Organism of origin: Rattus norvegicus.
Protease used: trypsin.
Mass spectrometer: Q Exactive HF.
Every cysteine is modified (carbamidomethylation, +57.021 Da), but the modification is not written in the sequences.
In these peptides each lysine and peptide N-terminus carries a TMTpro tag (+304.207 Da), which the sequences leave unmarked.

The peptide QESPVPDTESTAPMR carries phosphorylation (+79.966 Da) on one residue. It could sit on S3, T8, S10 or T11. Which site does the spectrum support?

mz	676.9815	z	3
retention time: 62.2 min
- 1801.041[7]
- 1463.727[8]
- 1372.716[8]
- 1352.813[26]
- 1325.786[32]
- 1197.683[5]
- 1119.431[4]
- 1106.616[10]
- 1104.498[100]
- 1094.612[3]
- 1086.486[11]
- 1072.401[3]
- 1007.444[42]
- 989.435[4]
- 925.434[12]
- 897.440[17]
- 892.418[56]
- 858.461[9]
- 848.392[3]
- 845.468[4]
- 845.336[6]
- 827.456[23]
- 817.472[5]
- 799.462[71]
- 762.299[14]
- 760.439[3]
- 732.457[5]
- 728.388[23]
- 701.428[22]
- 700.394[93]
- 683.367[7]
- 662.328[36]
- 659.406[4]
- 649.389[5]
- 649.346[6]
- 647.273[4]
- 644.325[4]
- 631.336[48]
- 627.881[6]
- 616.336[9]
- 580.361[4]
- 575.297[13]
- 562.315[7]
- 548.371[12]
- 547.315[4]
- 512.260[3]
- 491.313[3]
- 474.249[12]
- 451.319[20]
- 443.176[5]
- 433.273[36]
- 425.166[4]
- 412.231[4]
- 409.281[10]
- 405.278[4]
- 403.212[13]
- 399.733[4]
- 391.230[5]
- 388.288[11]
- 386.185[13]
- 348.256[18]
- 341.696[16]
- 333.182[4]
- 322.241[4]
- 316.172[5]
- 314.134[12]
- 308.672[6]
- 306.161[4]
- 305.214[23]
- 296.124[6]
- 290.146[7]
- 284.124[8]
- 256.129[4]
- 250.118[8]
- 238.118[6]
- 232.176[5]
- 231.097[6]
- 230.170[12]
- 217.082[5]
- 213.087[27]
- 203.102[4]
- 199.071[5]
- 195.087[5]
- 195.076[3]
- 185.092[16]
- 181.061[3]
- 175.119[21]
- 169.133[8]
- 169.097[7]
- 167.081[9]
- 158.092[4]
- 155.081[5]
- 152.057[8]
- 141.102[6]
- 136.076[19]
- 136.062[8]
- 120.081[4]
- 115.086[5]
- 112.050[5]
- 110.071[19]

It sits on S3: QES[+79.9663]PVPDTESTAPMR. Putting the modification on S3 matches y8 at 892.418, y9 at 1007.444 and y10 at 1104.498; putting it on T8 does not. y8 at 892.418, y9 at 1007.444 and y10 at 1104.498 will fit S3 but will not fit S10. Ion evidence (y8 at 892.418, y9 at 1007.444 and y10 at 1104.498) fits S3, not T11.

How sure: 99%
Identified fragments:
- y10, 1104.498
- y8, 892.418
- b3-H3PO4, 631.336
- y9, 1007.444
- y6, 662.328
- b1, 433.273
- b5-H3PO4, 827.456
- b4-H3PO4, 728.388
- cleaved tag, 305.214
- y1, 175.119
- a5, 897.440
- y5, 575.297
- y3-NH3, 386.185
- y3, 403.212
- b5, 925.434
- y4, 474.249
- internal PDT, 314.134
- y10-H2O, 1086.486
- b2, 562.315
- internal PDT-H2O, 296.124
- internal PDTE, 443.176
- y9-H2O, 989.435
- a1, 405.278
- y2, 306.161
- precursor-H3PO4^3, 644.325
- y1-NH3, 158.092